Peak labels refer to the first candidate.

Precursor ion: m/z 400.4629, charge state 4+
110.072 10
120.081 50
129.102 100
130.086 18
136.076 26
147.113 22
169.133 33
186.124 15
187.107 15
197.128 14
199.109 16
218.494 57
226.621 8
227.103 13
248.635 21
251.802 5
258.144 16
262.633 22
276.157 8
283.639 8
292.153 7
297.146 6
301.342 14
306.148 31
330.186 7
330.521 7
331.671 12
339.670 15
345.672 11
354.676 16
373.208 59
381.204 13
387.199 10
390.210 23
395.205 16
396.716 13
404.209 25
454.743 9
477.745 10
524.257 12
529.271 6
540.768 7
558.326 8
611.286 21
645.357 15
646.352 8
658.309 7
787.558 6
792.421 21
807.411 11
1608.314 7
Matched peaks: y1-18 129.102 | y3 373.208 | imm(F) 120.081 | internal PV-28 169.133 | b5^2+ 306.148 | b7^2+ 404.209 | y1 147.113 | b4^2+ 262.633 | b5 611.286 | y7 792.421 | y1-17 130.086 | b6^2+ 354.676 | y2-18 258.144 | internal PE-28 199.109 | b7-18^2+ 395.205 | internal GK 186.124 | y6 645.357 | y3^2+ 187.107 | internal PV 197.128 | y7^2+ 396.716 | internal PE 227.103 | b4 524.257 | b7 807.411 | b6-18^2+ 345.672 | imm(H) 110.072 | b8^2+ 477.745 | b3 387.199 | y2 276.157 | y5 558.326 | y9^3+ isotope 330.521 | y9^3+ 330.186 | b10-18^2+ 540.768 | b5-18^2+ 297.146
Putative peptide: TERHSPVFSGKPEK 0.99
Modifications: none; Bonds covered: 10 of 13; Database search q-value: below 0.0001; Source protein: Ankyrin-2 (Ank2, Q8C8R3); Residues the ladder does not order: T1-R3, G10-K11

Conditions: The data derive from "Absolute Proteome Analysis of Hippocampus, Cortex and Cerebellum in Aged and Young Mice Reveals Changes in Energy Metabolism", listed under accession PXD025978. The analysed material came from Mus musculus. For digestion, trypsin was used. MS instrument: Q Exactive HF | fragmentation: HCD.